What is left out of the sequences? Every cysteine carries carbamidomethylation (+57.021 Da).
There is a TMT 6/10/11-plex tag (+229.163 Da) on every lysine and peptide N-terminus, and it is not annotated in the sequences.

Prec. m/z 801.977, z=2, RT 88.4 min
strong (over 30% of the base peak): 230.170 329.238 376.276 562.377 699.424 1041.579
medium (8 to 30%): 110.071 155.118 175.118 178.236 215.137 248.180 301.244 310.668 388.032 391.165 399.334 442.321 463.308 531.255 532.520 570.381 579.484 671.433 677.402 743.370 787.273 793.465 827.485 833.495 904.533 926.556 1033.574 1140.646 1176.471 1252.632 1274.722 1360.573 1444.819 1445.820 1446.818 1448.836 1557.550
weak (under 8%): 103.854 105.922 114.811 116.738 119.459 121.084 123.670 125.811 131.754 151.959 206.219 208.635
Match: VLQEAGVDVSK - 0.99
Theoretical neutral mass: 1601.9394 Da
Share of listed intensity explained: 62%
Backbone bonds with an ion: 10 of 10
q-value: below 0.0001
Marked peaks: 230.17 tag ion, 562.38 y(3), 1041.58 b(8), 376.28 y(1), 329.24 b(1), 699.42 b(4), 904.53 y(7), 1274.72 y(10), 833.50 y(6), 463.31 y(2), 301.24 a(1), 570.38 b(3), 1033.57 y(8), 827.49 b(6), 677.40 y(4), 442.32 b(2), 793.47 precursor-NH3^2, 926.56 b(7), 1140.65 b(9), 671.43 a(4)

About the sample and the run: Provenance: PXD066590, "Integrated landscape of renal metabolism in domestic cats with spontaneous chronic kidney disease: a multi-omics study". The sample material stems from Felis catus. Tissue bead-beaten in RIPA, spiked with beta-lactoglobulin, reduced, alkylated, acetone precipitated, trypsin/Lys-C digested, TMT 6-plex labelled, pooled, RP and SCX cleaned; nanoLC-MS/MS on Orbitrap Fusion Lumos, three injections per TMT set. Conditions of this sample: material: kidney cortex. Digest: trypsin. Spectra from Orbitrap Fusion Lumos.